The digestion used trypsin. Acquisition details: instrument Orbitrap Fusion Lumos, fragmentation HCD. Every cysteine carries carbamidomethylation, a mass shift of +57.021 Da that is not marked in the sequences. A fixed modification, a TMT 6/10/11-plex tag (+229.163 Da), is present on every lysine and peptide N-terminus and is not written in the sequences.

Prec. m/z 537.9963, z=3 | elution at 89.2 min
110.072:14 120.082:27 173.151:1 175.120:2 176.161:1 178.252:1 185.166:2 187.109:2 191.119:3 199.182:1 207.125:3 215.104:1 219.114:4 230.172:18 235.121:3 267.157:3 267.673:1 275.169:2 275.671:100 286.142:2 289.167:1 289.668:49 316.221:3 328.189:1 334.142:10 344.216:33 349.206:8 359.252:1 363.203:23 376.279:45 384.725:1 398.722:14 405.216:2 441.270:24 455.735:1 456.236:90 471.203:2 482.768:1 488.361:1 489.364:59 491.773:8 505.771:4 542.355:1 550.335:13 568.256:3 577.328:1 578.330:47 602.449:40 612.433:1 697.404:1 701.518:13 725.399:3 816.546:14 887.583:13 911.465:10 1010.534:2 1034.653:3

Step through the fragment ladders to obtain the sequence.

The precursor ion (m/z 537.9963, charge 3+) has a neutral mass of 1610.967 Da.

We read the y series from the C-terminus, starting from water plus a proton (19.018):
y1 376.279: +357.261 = K(+229.16)
y2 489.364: +113.085 = L/I
y3 602.449: +113.085 = L/I
y4 701.518: +99.069 = V
y5 816.546: +115.028 = D
y6 887.583: +71.037 = A
y7 1034.653: +147.070 = F
From the final y ion to the full peptide (MH+): 577.32 = a gap that this step does not resolve

b-ion series, N-terminus onward, starting at 1.007 (a proton):
b1 344.216: +343.209 = N with the terminal +229.16
b2 441.270: +97.054 = P
b3 578.330: +137.060 = H
b4 725.399: +147.069 = F
b? 911.465: +186.066 = possibly W, or A + D, or E + G (order not shown)
b? 1010.534: +99.069 = V
Interval from the last b ion to the full peptide (MH+ less H2O): 583.43 = a gap that this step does not resolve

Assigned peptide NPHFADVLLK, theoretical mass 1610.955 Da. The steps do not tell L from I, so the letters chosen there are not shown by the ladders.

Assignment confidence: almost certain
Fragment annotation:
  456.236 b6++
  489.364 y2
  289.668 b3++
  578.330 b3
  376.279 y1
  602.449 y3
  344.216 b1
  120.082 immonium F
  441.270 b2
  363.203 b4++
  230.172 tag ion
  816.546 y5
  398.722 b5++
  110.072 immonium H
  701.518 y4
  550.335 a3
  887.583 y6
  911.465 b6
  334.142 int FAD
  505.771 b7++
  219.114 int FA
  235.121 int PH
  316.221 a1
  207.125 int PH-CO
  191.119 int FA-CO
  568.256 int PHFAD
  1034.653 y7
  725.399 b4
  187.109 int DV-CO
  286.142 int ADV
  1010.534 b7
  471.203 int HFAD
  215.104 int DV
  359.252 y1-NH3
  328.189 int DVL
  697.404 a4